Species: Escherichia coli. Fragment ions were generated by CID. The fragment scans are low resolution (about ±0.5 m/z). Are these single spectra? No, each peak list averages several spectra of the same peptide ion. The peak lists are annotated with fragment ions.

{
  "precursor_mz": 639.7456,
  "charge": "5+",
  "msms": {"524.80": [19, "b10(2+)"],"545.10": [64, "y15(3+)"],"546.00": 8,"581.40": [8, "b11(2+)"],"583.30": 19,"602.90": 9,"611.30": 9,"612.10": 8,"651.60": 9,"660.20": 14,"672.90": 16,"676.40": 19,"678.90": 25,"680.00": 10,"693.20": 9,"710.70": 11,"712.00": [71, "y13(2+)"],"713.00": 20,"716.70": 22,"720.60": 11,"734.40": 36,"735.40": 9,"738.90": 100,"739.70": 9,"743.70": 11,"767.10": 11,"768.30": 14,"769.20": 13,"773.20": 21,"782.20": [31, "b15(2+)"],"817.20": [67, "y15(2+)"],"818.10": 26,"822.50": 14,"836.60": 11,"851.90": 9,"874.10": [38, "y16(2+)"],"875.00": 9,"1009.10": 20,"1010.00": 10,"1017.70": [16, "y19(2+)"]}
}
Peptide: LLAITHVSNVLGTENPLAEM(ox)ITLAHQHGAK, 0.90
PTMs: oxidation on M20
Formula: C140H232N40O43S
Calculated monoisotopic mass: 3193.6918 Da
Intensity explained: 37%
Species: Escherichia coli
Residues whose order the peaks leave open: L1-V10, G12-E14, P16-L17, A18-K30